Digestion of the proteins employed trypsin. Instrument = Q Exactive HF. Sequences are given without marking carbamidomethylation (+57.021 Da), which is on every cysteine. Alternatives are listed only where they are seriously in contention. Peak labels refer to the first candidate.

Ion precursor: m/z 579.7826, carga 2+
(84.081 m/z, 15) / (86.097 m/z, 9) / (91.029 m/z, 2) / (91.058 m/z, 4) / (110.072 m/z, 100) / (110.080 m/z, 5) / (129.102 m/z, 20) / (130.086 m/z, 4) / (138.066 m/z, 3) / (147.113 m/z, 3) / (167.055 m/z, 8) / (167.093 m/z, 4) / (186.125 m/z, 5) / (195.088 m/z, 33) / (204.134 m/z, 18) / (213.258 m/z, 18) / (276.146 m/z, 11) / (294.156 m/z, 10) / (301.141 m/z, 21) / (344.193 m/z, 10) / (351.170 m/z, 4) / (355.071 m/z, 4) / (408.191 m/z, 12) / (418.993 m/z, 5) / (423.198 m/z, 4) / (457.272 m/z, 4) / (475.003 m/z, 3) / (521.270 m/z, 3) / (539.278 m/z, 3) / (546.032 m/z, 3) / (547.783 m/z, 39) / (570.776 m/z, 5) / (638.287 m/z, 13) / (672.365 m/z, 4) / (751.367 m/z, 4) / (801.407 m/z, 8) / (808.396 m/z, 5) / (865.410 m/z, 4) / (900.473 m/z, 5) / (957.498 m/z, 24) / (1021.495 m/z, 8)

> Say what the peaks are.
y(1) +K (147.113); y(2) +G (204.134); y(3) +M(ox) (351.170); y(4) +G (408.191); y(5) +L (521.270); y(8) +ETN (865.410); y(10) +GV (1021.495); b(2) +HG (195.088); b(3) +V (294.156); b(4) +E (423.198); b(6) +TN (638.287); b(7) +L (751.367); b(8) +G (808.396); y(1)-H2O (129.102); y(1)-NH3 (130.086); y(2)-H2O (186.125); y(4)-CH4SO (344.193); y(7)-CH4SO (672.365); y(8)-CH4SO (801.407); y(9)-CH4SO (900.473); y(10)-CH4SO (957.498); b(3)-H2O (276.146); a(2) (167.093); prec-CH4SO²⁺ (547.783); prec-H2O²⁺ (570.776); immonium K-NH3 (84.081); immonium L/I (86.097); immonium H (110.072)

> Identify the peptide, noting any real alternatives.
HGVETNLGM(ox)GK (99%)

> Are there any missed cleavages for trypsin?
There are none.

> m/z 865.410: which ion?
m/z 865.410 corresponds to y(8), i.e. the last 8 residues (ETNLGMGK), charge 1+.